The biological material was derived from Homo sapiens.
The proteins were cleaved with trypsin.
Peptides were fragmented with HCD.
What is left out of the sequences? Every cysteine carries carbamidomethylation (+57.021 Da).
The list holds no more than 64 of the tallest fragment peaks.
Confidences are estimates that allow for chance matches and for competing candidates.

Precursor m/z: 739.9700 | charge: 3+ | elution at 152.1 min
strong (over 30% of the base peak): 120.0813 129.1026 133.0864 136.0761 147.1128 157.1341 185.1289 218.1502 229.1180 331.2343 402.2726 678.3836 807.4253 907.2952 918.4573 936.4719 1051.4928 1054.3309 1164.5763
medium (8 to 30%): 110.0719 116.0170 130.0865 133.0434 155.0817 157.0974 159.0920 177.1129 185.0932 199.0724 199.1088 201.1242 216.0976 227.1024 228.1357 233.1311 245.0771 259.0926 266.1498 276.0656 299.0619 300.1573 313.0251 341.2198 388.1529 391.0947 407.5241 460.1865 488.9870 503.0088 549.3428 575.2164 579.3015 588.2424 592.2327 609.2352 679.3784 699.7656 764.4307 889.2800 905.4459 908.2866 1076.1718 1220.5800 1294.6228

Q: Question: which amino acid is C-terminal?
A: K = lysine.

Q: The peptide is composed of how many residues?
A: A total of 19 residues.

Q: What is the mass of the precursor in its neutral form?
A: 2216.888 Da, i.e. (m/z − 1.00728) × 3.

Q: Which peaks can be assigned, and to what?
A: 120.0813: imm F, 129.1026: y1-H2O, 130.0865: y1-NH3, 133.0434: imm C(cam), 147.1128: y1, 157.1341: a2, 185.1289: b2, 201.1242: y2-NH3, 218.1502: y2, 229.1180: internal-LD, 245.0771: internal-DE, 259.0926: internal-EE, 276.0656: internal-DC, 300.1573: b3, 331.2343: y3, 391.0947: internal-DCD, 402.2726: y4, 460.1865: b4, 549.3428: y5, 575.2164: b5, 678.3836: y6, 807.4253: y7, 889.2800: b8-H2O, 907.2952: b8, 918.4573: y8-H2O, 936.4719: y8, 1051.4928: y9, 1054.3309: b9, 1164.5763: y10

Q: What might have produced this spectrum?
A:
#1 LADCDCDGM(+15.99)LDEEEFALAK (prob. 99%)

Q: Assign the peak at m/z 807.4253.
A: The peak at m/z 807.4253 comes from y7, that is, the last 7 residues (EEFALAK), charge 1+.

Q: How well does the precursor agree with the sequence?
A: -1.4 ppm, based on a calculated m/z of 739.9710.

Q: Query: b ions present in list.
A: b2, b3, b4, b5, b8 and b9.